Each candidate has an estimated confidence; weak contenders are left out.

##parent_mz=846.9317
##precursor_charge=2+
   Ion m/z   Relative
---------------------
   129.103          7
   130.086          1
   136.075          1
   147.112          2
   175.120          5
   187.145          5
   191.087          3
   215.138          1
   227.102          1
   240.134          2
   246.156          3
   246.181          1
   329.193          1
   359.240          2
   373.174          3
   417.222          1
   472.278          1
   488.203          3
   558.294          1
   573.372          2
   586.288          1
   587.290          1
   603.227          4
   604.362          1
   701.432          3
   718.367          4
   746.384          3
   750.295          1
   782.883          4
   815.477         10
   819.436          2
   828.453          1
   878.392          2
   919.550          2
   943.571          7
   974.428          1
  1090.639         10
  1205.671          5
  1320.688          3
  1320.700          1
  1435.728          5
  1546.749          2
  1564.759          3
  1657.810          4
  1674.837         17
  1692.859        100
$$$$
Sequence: KEDDDFKNQTLIAR [0.99]
Mods: none | Elemental formula: C72H117N21O26 | Theoretical neutral mass: 1691.8479 Da | Mass error: +0.6 ppm | Matched intensity: 75% | Bonds covered: 12 of 13 | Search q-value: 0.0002 | Protein match: DUF3558 domain-containing protein (SRIMR7_21605, A0ABY3Z5E9) | Protein's organism: Streptomyces rimosus | Residues the ladder does not order: T10-L11
Fragment assignments: 175.120 [y1], 240.134 [b2-H2O], 246.156 [y2], 359.240 [y3], 373.174 [b3], 488.203 [b4], 573.372 [y5], 603.227 [b5], 701.432 [y6], 718.367 [y12++], 750.295 [b6], 782.883 [y13++], 815.477 [y7], 878.392 [b7], 943.571 [y8], 974.428 [b8-H2O], 1090.639 [y9], 1205.671 [y10], 1320.688 [y11], 1435.728 [y12], 1546.749 [y13-H2O], 1564.759 [y13], 1692.859 [p]

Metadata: The analysed material came from Streptomyces rimosus subsp. rimosus. Recorded for this sample: material: cells. Peptides were generated by digestion with trypsin. The spectra were recorded on Q Exactive HF. Note that fragments of known charge are reported as if singly charged.